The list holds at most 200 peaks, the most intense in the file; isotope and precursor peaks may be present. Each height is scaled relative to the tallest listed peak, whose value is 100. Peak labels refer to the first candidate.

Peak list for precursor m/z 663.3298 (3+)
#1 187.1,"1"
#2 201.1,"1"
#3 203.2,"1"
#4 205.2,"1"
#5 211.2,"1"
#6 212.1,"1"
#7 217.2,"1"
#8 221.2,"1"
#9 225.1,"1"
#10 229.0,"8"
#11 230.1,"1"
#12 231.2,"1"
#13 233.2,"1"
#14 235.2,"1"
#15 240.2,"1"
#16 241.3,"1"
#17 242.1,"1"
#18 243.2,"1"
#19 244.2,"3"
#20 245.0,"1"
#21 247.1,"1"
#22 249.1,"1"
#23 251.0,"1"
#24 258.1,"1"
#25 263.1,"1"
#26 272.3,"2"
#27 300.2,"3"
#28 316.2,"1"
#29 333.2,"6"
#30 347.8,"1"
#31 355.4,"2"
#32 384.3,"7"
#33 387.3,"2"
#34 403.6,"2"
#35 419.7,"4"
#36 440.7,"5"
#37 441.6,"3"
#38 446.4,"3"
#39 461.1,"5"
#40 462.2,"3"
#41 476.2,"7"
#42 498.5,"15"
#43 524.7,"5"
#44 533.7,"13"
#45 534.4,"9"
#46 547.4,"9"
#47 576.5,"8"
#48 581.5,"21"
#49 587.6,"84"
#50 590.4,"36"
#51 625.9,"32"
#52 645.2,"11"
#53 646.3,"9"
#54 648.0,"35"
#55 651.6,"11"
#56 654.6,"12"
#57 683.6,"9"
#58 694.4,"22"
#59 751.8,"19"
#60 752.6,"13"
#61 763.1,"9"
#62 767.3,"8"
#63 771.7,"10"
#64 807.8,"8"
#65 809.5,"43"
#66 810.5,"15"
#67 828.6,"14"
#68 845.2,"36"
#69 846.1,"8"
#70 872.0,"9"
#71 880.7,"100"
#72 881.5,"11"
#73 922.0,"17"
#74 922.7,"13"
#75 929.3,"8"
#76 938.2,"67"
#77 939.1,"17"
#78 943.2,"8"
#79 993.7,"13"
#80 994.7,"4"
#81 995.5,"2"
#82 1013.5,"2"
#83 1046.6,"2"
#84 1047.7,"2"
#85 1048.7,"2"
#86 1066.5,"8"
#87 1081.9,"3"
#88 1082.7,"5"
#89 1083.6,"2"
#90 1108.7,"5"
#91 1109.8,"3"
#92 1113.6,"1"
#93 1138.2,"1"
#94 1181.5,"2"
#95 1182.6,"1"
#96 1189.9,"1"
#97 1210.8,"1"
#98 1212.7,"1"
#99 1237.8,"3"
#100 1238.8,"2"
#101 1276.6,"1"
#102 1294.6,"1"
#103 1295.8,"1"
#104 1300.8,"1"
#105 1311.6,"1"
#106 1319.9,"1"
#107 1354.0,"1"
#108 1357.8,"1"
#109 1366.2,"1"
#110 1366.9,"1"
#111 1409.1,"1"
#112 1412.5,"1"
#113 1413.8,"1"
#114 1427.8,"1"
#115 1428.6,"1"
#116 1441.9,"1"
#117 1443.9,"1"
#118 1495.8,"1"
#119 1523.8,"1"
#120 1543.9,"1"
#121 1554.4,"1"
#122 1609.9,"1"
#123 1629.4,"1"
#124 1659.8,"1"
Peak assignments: 333.2 y2 +WK, 446.4 y3 +L, 547.4 y4 +T, 694.4 y5 +F, 809.5 y6 +D, 922.7 y7 +L, 993.7 y8 +A, 1108.7 y9 +D, 1237.8 y10 +E, 683.6 y11^2 +K, 845.2 y14^2 +GEH, 880.7 y15^2 +A, 587.6 y15^3, 938.2 y16^2 +D, 625.9 y16^3, 229.0 b2 +ID, 300.2 b3 +A, 440.7 b8^2, 498.5 b9^2 +D, 1066.5 b10 +A, 533.7 b10^2, 590.4 b11^2 +L, 648.0 b12^2 +D, 828.6 b15^2 +FTL, 807.8 y13-18^2, 929.3 y16-18^2, 763.1 b14-18^2, 581.5 b11-18^2 or y15-18^3, 751.8 y12^2 or b7, 810.5 y6 iso1, 994.7 y8 iso1, 1109.8 y9 iso1, 1238.8 y10 iso1
Possible sequences:
  IDAGEHKEDALDFTLWK: 0.99
Mods: none | Elemental formula: C90H134N22O29 | Precursor error: -0.6 ppm | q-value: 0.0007 | From protein: Cysteine--tRNA ligase (cysS, A6QEI2) | Protein positions: 168-184 | Protein's organism: Staphylococcus aureus | Observed mass: 1986.968 Da

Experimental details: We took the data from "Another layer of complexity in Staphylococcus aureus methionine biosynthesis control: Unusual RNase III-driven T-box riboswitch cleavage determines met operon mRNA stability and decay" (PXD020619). The sample is from Staphylococcus aureus subsp. aureus str. Newman. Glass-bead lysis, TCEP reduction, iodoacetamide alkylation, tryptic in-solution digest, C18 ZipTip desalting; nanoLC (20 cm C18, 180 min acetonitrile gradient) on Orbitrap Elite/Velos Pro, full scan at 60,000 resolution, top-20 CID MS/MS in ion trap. Proteolysis was carried out with trypsin. The fragment scans are low resolution (about ±0.5 m/z).